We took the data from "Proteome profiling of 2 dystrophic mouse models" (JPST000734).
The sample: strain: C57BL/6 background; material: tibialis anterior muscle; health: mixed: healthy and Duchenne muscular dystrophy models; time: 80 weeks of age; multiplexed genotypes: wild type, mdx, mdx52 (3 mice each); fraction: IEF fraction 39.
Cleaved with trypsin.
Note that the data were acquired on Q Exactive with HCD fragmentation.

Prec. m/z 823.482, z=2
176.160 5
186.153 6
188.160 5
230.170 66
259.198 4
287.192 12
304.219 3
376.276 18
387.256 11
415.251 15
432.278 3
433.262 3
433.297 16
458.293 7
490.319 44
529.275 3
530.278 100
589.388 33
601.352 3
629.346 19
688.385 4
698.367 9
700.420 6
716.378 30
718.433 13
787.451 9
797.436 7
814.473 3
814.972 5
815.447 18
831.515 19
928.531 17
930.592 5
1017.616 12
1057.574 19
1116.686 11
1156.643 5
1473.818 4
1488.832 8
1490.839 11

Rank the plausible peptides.
[TMT6plex]-GQDVSVLEVGGK[TMT6plex]
Confidence: confident, 99%

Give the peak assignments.
y1	376.276
y2	433.297
y3	490.319
y4	589.388
y5	718.433
y6	831.515
y7	930.592
y8	1017.616
y9	1116.686
b1	287.192
b2	415.251
b3	530.278
b4	629.346
b5	716.378
b6	815.447
b7	928.531
b8	1057.574
b9	1156.643
y5-H2O	700.420
b5-H2O	698.367
b6-H2O	797.436
a1	259.198
a2	387.256
a4	601.352
a5	688.385
a6	787.451
p-H2O++	814.473
p-NH3++	814.972
whole tag	230.170

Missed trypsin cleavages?
The peptide contains none.

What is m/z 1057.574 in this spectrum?
At m/z 1057.574 the ion is b8, which denotes the first 8 residues (GQDVSVLE), charge 1+.

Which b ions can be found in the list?
b1, b2, b3, b4, b5, b6, b7, b8 and b9.

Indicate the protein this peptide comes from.
Myomesin 2 (Myom2, Q14BI5), residues 1207 to 1218.